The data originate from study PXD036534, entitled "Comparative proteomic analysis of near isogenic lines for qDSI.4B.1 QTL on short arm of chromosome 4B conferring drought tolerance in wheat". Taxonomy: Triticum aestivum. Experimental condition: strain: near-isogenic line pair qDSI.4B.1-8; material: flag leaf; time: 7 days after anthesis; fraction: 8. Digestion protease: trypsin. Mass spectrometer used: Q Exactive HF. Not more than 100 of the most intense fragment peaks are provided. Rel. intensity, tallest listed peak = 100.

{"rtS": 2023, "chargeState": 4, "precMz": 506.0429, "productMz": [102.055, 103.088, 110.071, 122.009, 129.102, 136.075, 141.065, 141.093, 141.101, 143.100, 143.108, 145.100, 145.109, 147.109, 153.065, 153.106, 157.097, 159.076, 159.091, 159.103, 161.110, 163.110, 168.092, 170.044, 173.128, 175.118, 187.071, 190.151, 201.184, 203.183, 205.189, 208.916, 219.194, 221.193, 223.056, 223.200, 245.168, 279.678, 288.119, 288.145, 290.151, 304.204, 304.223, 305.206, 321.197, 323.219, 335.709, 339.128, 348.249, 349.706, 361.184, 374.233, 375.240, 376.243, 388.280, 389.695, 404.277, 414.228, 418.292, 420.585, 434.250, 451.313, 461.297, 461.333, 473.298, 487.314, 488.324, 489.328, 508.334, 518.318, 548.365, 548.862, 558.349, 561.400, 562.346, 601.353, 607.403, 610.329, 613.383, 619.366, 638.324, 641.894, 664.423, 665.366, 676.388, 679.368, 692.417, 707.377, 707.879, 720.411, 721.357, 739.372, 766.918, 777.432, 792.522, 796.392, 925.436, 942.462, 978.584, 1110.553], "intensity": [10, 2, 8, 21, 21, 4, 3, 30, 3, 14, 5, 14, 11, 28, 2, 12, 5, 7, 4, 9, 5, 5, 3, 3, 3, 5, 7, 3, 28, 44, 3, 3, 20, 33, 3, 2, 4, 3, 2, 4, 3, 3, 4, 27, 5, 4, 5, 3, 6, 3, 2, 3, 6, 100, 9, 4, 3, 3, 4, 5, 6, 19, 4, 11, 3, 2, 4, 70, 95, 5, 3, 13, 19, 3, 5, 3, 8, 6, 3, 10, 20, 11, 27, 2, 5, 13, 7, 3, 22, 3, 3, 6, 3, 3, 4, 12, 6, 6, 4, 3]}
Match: (itraq8)-ALC(mmts)TGEK(itraq8)GVGK(itraq8)
Est. probability: 0.90
Modified residues: an iTRAQ 8-plex tag on the N-terminus, methylthio (MMTS) blocking on C3, an iTRAQ 8-plex tag on K7 and an iTRAQ 8-plex tag on K11 | Chemical formula: C66[13C]21H153N22[15N]3O24S2 | Calculated mass: 2020.1577 Da | Intensity explained: 52% | Cleavages seen: 10 of 10 | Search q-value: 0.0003 | Neutral mass: 2020.142 Da | Order not fixed by the main ion series: none
Explained peaks: 451.313: y1, 508.334: y2, 607.403: y3, 304.204: y3++, 664.423: y4, 548.862: y5++, 613.383: y6++, 641.894: y7++, 692.417: y8++, 766.918: y9++, 376.243: b1, 489.328: b2, 638.324: b3, 739.372: b4, 796.392: b5, 925.436: b6, 679.368: b7++, 707.879: b8++, 721.357: b4-H2O, 348.249: a1, 461.333: a2, 610.329: a3, 129.102: internal-GV-CO, 141.065: internal-TG-H2O, 157.097: internal-GV, 159.076: internal-TG, 187.071: internal-GE, 562.346: internal-EK(itraq8), 601.353: internal-GEK(itraq8)-H2O, 619.366: internal-GEK(itraq8), 676.388: internal-GEK(itraq8)G, 720.411: internal-TGEK(itraq8), 102.055: E immonium